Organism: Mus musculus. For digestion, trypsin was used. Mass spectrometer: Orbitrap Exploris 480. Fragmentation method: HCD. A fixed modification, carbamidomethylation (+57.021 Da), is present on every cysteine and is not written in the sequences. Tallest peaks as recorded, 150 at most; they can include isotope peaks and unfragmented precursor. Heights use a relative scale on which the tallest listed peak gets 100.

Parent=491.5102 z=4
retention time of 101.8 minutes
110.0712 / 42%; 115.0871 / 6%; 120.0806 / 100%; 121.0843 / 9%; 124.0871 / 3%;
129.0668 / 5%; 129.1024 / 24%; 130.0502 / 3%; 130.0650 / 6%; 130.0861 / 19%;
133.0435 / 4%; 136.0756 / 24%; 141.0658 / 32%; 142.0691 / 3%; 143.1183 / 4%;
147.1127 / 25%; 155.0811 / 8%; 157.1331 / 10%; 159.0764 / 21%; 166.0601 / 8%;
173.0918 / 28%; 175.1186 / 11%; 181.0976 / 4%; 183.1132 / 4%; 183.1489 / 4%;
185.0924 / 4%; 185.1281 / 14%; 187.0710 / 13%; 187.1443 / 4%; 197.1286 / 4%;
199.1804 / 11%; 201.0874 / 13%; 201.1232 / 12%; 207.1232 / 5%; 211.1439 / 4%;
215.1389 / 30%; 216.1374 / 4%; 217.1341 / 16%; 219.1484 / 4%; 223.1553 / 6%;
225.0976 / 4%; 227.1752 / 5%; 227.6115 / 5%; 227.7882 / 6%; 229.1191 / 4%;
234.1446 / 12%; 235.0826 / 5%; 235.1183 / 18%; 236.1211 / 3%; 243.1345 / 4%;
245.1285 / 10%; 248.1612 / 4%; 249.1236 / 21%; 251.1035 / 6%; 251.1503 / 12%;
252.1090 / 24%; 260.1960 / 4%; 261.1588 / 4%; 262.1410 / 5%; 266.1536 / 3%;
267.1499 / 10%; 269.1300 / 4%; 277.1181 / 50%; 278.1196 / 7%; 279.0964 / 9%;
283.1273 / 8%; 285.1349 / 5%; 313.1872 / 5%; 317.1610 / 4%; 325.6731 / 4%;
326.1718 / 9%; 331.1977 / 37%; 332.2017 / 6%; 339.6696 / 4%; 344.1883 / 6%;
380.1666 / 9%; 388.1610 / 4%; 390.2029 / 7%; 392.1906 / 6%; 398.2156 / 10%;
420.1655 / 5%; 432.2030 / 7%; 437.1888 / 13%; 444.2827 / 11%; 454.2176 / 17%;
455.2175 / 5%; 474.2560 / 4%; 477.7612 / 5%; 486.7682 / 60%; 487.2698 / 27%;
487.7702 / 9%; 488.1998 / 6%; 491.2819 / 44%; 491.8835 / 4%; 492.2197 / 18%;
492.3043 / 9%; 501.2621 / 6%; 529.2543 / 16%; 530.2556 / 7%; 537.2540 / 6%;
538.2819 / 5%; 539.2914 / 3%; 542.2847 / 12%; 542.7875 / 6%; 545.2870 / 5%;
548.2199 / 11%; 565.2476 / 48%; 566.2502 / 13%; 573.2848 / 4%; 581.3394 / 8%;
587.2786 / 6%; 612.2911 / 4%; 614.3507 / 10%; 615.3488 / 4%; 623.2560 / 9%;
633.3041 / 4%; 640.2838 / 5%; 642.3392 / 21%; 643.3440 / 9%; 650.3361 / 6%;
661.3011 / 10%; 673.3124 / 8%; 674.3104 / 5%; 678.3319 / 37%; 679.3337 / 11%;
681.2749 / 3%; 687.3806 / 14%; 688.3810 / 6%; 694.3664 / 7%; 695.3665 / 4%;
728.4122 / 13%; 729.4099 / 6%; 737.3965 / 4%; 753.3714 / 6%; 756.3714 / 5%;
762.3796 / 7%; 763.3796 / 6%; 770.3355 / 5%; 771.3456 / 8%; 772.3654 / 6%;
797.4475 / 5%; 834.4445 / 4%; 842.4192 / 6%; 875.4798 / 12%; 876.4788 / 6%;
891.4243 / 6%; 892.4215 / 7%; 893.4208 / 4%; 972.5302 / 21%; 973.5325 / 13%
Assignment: NHQGQLIAEPFFHLPSK (confidence 0.99)
Monoisotopic mass: 1962.0112 Da
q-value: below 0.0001
From protein: Protein polybromo-1 (Pbrm1, Q8BSQ9)
Order taken from the database: N1-H2, I7-E9
Explained peaks:
- imm F, 120.08
- y8++, 486.77
- b5, 565.25
- imm H, 110.07
- y3, 331.20
- b6, 678.33
- internal AE-CO, 173.09
- y8++ isotope, 487.27
- y1, 147.11
- y1-H2O, 129.10
- b2, 252.11
- internal PFFHL, 642.34
- y8, 972.53
- y1-NH3, 130.09
- internal PF-CO, 217.13
- internal PFFH, 529.25
- internal IA, 185.13
- y6, 728.41
- y8 isotope, 973.53
- internal AE, 201.09
- b5 isotope, 566.25
- b4, 437.19
- internal HL, 251.15
- y9-H2O++, 542.28
- y2, 234.14
- y7, 875.48
- b6 isotope, 679.33
- internal LI-CO, 199.18
- b5-NH3, 548.22
- y4, 444.28
- b6-NH3, 661.30
- internal FHL, 398.22
- internal IA-CO, 157.13
- internal PF, 245.13
- y8++ 2nd isotope, 487.77
- b3, 380.17
- internal PFFHL isotope, 643.34
- imm F isotope, 121.08
- y5, 581.34
- b5++, 283.13
- internal FFH, 432.20
- internal PFFH isotope, 530.26
- y7 isotope, 876.48
- y6 isotope, 729.41
- y9-H2O++ isotope, 542.79
- a6, 650.34
- internal HL-CO, 223.16
- y3 isotope, 332.20
- a5, 537.25
- y8-H2O++, 477.76
- internal FH, 285.13
- internal FFHL, 545.29
- b4-NH3, 420.17
- internal LI, 227.18
- b2-NH3, 235.08
- y3-H2O, 313.19
- internal PS, 185.09
- b6++, 339.67
- internal LP-CO, 183.15
- internal LP, 211.14